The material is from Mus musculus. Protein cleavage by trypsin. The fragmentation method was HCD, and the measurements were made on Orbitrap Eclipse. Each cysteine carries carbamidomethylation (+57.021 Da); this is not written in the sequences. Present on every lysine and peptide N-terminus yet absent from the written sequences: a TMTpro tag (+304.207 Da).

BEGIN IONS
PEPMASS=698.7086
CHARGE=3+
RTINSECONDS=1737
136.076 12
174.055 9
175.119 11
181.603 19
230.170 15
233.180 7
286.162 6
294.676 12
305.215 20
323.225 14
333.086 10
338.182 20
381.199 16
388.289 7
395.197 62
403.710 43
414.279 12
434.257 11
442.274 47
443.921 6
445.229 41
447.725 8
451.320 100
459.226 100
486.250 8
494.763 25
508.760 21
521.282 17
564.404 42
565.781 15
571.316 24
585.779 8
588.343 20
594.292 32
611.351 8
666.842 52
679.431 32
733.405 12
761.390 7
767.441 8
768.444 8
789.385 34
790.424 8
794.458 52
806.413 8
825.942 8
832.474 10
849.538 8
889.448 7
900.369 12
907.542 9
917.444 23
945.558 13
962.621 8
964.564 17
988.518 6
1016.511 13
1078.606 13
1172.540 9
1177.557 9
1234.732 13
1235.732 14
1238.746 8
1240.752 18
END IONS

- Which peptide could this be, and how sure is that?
  HEW[Dioxidation]QVNGLDDIK (probable, 90%)

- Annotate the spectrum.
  [(286.16, "b2 2+"), (305.22, "intact tag"), (395.20, "b3 2+"), (414.28, "a1"), (442.27, "b1"), (451.32, "y1"), (459.23, "b4 2+"), (508.76, "b5 2+"), (564.40, "y2"), (565.78, "b6 2+"), (571.32, "b2"), (585.78, "b7-NH3 2+"), (594.29, "b7 2+"), (679.43, "y3"), (761.39, "a3"), (789.39, "b3"), (794.46, "y4"), (889.45, "a4"), (907.54, "y5"), (917.44, "b4"), (964.56, "y6"), (988.52, "a5"), (1016.51, "b5"), (1078.61, "y7")]